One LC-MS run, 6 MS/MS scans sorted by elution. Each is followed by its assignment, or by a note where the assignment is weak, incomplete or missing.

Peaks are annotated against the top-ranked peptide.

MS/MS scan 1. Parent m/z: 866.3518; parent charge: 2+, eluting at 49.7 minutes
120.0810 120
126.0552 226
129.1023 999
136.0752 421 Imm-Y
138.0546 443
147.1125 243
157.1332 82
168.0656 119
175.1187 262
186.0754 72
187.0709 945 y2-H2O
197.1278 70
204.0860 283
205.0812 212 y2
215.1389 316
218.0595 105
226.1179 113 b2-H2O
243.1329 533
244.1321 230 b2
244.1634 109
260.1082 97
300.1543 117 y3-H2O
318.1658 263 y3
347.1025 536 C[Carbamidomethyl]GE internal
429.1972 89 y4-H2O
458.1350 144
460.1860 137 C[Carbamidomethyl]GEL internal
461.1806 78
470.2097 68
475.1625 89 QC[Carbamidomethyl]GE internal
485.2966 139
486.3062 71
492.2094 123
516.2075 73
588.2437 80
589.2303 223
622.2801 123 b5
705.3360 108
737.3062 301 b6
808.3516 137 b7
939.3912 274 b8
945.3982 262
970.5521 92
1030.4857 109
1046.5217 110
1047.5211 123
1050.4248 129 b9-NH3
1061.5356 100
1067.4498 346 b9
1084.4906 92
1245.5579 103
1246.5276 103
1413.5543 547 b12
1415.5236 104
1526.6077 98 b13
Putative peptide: DKSYQDAMQC[Carbamidomethyl]GELEG isolated at M+1 (confident, 99%)

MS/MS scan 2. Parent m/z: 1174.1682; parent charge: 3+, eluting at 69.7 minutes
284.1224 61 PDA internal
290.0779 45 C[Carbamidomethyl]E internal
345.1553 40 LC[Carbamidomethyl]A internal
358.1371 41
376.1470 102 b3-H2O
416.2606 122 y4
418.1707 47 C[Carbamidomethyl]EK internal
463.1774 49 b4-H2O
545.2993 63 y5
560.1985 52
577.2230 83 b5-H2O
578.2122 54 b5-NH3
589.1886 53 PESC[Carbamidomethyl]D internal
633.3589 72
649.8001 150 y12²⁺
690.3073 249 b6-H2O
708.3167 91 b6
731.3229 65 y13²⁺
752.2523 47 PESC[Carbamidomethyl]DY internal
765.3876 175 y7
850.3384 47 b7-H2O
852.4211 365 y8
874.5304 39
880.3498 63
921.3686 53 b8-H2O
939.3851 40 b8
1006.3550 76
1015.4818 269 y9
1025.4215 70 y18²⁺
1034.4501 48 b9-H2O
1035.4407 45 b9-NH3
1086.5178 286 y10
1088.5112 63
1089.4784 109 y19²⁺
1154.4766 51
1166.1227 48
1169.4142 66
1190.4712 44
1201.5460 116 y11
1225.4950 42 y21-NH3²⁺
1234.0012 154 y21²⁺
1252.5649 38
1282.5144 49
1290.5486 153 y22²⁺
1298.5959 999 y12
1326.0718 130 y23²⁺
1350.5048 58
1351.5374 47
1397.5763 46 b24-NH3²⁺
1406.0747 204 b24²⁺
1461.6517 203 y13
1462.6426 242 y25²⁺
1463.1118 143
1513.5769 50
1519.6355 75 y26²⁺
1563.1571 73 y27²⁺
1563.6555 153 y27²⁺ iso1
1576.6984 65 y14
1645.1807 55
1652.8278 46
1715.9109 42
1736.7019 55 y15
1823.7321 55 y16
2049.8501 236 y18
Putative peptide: ETYSNLC[Carbamidomethyl]ALC[Carbamidomethyl]EKPESC[Carbamidomethyl]DYPDAYSGYEGALR isolated at M+2 (confident, 99%)

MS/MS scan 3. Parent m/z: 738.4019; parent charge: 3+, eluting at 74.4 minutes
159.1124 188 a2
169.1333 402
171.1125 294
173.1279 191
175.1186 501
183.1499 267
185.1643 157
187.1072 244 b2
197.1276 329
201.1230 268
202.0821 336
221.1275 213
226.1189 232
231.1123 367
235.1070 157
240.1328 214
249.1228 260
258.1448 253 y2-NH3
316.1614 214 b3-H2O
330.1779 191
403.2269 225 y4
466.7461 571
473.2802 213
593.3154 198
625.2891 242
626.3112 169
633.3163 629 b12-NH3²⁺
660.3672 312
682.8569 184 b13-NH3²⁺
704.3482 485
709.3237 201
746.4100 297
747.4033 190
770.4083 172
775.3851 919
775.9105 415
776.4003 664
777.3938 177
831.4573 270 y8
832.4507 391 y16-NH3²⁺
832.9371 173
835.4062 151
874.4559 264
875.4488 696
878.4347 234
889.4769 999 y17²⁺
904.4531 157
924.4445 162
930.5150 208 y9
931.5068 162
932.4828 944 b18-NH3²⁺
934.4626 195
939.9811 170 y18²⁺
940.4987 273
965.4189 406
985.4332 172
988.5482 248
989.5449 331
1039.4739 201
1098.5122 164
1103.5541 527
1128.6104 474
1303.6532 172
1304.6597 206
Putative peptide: VSFTPQEVGSHLVEVSIAGQK isolated at M+1 (likely, 65%); or something unlisted (unlikely, 35%)

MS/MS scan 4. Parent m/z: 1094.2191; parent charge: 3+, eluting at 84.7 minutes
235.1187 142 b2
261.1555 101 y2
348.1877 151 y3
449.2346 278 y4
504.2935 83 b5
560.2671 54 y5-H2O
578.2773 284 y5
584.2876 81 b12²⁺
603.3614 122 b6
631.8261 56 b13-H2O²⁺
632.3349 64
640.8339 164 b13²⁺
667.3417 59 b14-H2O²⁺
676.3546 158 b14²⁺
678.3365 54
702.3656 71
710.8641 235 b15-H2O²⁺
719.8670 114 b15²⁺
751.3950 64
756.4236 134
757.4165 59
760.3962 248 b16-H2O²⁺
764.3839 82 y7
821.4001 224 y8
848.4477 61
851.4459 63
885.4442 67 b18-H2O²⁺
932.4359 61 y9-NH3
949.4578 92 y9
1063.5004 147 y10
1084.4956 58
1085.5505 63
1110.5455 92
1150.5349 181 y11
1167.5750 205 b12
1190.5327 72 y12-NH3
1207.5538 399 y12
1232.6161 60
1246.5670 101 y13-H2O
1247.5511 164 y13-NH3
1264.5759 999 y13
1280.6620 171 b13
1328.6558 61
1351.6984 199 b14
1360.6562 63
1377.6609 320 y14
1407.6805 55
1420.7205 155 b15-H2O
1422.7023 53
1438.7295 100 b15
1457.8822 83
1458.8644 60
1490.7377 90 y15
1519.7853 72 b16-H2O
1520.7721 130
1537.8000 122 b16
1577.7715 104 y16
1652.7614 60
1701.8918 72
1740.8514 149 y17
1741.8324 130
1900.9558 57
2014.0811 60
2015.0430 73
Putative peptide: HPGLVVGTSFDGLASVYSLLGGSNQGSVETSNK isolated at M+3 (confident, 99%)

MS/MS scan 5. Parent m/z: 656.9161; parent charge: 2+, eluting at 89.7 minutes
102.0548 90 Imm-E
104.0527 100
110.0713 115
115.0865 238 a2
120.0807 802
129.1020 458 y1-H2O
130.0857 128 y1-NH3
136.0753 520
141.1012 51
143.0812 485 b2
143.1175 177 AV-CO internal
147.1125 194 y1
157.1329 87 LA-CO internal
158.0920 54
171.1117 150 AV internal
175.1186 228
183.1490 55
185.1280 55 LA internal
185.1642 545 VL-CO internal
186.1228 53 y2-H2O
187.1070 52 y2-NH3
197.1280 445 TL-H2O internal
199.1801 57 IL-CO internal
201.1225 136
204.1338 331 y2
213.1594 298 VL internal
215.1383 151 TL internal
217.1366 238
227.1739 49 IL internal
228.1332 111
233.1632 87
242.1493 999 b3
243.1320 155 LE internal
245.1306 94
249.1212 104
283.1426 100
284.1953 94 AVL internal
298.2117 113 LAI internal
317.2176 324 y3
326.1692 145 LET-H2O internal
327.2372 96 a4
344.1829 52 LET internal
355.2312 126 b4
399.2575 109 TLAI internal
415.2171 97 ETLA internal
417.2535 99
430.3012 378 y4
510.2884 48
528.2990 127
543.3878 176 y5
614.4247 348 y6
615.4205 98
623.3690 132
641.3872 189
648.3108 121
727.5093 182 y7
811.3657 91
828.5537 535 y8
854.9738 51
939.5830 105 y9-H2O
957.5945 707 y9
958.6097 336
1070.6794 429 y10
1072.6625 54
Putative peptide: AAVLETLAILLGK isolated at M+1 (confident, 99%)

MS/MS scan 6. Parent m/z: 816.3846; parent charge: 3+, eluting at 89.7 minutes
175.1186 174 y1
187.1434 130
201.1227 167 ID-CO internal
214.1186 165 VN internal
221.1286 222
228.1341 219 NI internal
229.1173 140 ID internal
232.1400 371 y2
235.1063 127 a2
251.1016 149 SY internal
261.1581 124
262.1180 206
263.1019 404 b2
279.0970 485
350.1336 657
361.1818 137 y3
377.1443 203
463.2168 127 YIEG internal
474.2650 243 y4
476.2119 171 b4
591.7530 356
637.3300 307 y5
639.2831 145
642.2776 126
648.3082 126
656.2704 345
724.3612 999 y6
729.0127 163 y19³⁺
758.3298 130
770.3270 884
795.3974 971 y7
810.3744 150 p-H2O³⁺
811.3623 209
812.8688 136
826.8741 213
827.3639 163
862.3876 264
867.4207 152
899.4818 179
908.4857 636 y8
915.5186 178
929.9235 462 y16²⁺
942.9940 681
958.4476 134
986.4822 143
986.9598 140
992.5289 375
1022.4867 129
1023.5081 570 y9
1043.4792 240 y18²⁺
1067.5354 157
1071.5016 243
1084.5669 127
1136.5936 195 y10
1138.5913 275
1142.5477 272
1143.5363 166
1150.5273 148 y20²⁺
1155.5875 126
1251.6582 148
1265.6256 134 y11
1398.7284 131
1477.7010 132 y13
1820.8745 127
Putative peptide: FDVNITELPDEIDLASYIEGR with a potassium ion in place of a proton (+37.956 Da) (unlocalised) (probable, 90%)

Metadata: The sample derives from Nasonia vitripennis. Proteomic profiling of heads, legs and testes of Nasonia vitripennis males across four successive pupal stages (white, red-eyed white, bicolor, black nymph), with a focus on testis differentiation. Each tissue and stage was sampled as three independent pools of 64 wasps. The sample was digested using trypsin. Measurements were performed with Q Exactive HF as the instrument.